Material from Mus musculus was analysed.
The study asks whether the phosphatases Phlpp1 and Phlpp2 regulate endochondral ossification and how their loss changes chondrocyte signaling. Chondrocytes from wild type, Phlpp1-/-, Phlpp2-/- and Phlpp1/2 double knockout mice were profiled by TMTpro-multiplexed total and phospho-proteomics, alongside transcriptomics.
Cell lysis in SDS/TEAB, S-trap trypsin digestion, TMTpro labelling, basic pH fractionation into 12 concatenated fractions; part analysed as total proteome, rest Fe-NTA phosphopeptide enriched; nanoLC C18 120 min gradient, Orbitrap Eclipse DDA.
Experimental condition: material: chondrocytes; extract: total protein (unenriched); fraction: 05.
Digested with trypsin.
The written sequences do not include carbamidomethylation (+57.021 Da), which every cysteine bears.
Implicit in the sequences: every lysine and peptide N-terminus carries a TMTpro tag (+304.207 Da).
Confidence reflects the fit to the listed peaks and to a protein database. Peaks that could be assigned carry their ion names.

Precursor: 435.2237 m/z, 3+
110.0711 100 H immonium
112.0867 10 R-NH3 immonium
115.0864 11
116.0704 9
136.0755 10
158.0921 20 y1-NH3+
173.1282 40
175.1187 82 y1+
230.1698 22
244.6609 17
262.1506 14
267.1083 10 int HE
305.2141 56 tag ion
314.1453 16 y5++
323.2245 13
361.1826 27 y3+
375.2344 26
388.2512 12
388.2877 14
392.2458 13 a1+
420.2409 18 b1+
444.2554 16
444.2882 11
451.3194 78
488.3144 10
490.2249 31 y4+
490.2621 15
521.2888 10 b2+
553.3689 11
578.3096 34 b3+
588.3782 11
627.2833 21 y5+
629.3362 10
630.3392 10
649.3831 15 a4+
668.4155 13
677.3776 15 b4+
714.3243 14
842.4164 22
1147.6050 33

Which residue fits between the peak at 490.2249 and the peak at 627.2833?
Observed 137.0584, residue mass 137.0589, matched to histidine (H).

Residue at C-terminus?
Arginine, R.

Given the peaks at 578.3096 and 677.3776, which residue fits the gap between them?
A residue mass of 99.0684, that of valine (V), matches the observed gap of 99.0680.

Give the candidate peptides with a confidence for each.
DTGVHEGER
Reliability: almost certain

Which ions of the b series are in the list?
b1, b2, b3 and b4.

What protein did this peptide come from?
Ankyrin repeat and IBR domain-containing protein 1 (Ankib1, Q6ZPS6), residues 1022 to 1030.

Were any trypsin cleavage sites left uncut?
No.